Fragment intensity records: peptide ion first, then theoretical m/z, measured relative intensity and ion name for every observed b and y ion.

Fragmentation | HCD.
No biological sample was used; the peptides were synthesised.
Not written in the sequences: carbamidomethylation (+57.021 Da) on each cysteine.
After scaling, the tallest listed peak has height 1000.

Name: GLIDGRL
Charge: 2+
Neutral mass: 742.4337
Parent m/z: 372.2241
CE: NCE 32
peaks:
132.102 (30) y(1)
171.113 (100) b(2)
287.171 (20) y(5) 2+
288.203 (10) y(2)
345.224 (630) y(3)
460.251 (1000) y(4)
573.336 (600) y(5)

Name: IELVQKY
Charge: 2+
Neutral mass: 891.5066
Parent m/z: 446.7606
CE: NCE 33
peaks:
182.081 (440) y(1)
243.134 (1000) b(2)
310.176 (650) y(2)
356.218 (150) b(3)
438.235 (240) y(3)
455.286 (20) b(4)
537.303 (200) y(4)
650.387 (380) y(5)
779.430 (270) y(6)

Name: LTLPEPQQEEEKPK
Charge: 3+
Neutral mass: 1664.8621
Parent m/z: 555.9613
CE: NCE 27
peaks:
215.139 (150) b(2)
244.166 (60) y(2)
372.261 (20) y(3)
501.303 (20) y(4)
556.783 (410) y(9) 2+
621.304 (30) y(10) 2+
630.346 (20) y(5)
669.830 (1000) y(11) 2+
726.372 (470) y(12) 2+
759.388 (40) y(6)
760.386 (10) b(13) 2+
776.896 (90) y(13) 2+
887.447 (30) y(7)
1112.558 (100) y(9)
1338.654 (20) y(11)

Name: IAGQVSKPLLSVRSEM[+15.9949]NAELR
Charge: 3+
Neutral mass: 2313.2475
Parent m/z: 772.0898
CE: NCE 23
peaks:
815.933 (500) y(14) 2+
923.496 (1000) y(16) 2+

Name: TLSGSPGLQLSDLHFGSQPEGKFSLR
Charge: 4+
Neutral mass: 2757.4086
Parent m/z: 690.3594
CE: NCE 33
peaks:
175.119 (177) y(1)
215.139 (835) b(2)
288.203 (24) y(2)
302.171 (118) b(3)
354.214 (47) y(6) 2+
359.193 (24) b(4)
375.235 (94) y(3)
446.225 (71) b(5)
467.261 (376) y(8) 2+
497.256 (71) y(13) 3+
522.303 (224) y(4)
534.951 (71) y(14) 3+
574.807 (59) y(10) 2+
602.304 (35) y(16) 3+
603.317 (118) y(11) 2+
639.999 (47) y(17) 3+
650.398 (47) y(5)
676.852 (341) y(12) 2+
707.420 (353) y(6)
720.380 (35) y(19) 3+
739.387 (47) y(20) 3+
745.381 (318) y(13) 2+
746.378 (118) b(22) 3+
771.738 (917) y(21) 3+
795.401 (59) b(23) 3+
800.748 (47) y(22) 3+
801.923 (329) y(14) 2+
836.462 (118) y(7)
859.436 (129) y(15) 2+
886.461 (12) y(25) 3+
902.952 (459) y(16) 2+
933.515 (1000) y(8)
959.495 (506) y(17) 2+
1023.524 (259) y(18) 2+
1061.574 (71) y(9)
1080.066 (141) y(19) 2+
1108.577 (247) y(20) 2+
1148.606 (118) y(10)
1157.103 (129) y(21) 2+
1205.627 (412) y(11)
1352.696 (282) y(12)
1489.755 (59) y(13)
1602.839 (24) y(14)